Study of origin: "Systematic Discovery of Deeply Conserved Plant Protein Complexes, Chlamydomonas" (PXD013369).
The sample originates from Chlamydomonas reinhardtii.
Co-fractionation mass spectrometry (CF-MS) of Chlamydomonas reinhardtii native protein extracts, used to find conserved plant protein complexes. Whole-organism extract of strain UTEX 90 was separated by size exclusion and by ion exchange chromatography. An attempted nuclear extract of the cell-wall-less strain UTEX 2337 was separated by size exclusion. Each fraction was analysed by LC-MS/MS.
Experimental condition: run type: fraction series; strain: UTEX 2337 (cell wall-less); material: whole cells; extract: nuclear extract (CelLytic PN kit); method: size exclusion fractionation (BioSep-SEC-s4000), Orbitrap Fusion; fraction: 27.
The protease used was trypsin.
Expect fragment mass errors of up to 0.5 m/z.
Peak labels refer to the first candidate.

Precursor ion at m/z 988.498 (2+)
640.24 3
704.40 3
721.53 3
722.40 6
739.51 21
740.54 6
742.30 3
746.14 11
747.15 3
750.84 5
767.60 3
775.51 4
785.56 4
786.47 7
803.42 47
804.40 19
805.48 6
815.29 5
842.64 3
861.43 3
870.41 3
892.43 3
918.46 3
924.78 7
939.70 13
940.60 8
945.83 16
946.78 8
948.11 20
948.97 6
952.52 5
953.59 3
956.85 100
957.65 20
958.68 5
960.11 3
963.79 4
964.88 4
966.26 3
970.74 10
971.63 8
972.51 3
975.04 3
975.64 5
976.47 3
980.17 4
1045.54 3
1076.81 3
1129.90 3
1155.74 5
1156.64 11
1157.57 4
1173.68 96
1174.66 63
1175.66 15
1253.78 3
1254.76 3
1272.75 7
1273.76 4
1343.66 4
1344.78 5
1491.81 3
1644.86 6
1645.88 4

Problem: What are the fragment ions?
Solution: 861.43 [y8+]; 918.46 [y9+]; 975.64 [y10+]; 1173.68 [y12+]; 1272.75 [y13+]; 1343.66 [y14+]; 746.14 [y15++]; 704.40 [b7+]; 803.42 [b8+]; 1644.86 [b17+]; 1155.74 [y12-H2O+]; 1156.64 [y12-NH3+]; 785.56 [b8-H2O+]; 786.47 [b8-NH3+]; 775.51 [a8+]; 804.40 [b8+ 13C]; 976.47 [y10+ 13C]; 1157.57 [y12-NH3+ 13C]; 1174.66 [y12+ 13C]; 1273.76 [y13+ 13C]; 1645.88 [b17+ 13C]

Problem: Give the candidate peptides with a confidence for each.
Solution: KSGVNM(+15.99)AVPTGGSQSNIQGK (almost certain)